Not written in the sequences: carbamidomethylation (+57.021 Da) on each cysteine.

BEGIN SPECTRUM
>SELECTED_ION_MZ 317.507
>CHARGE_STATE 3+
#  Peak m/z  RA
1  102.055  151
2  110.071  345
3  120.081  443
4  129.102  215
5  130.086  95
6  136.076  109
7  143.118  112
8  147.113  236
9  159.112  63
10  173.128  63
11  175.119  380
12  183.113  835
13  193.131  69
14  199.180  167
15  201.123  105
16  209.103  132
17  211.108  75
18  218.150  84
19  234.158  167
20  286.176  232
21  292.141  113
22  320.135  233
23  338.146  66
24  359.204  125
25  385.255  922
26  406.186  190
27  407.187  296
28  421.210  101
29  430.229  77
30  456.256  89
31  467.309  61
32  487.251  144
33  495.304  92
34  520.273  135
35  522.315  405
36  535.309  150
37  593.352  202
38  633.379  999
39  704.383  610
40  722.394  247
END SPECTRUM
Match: EVEAHPIR
Conf.: confident
Other candidates: none
Cleavages seen: 5 of 7 | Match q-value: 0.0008 | Order not fixed by the main ion series: E1-V2, P6-I7
Fragment ions: 175.119 = y1 | 385.255 = y3 | 193.131 = y3^2 | 522.315 = y4 | 593.352 = y5 | 722.394 = y6 | 704.383 = y6-H2O | 211.108 = b2-H2O | 102.055 = a1 | 201.123 = a2 | 320.135 = int. EAH-H2O | 338.146 = int. EAH | 110.071 = imm. H

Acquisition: This sample is of Nicotiana benthamiana origin. Conditions of this sample: material: leaf nuclear fractions and isolated Cajal bodies; extract: fluorescence-activated sorted nuclei and particles, crosslink reversed; method: label-free, Orbitrap Exploris 480, top20 HCD; pooled peak list. Cleavage enzyme: trypsin. Peaks come from MaxQuant's processed lists, in which most multiply charged fragments are given as 1+.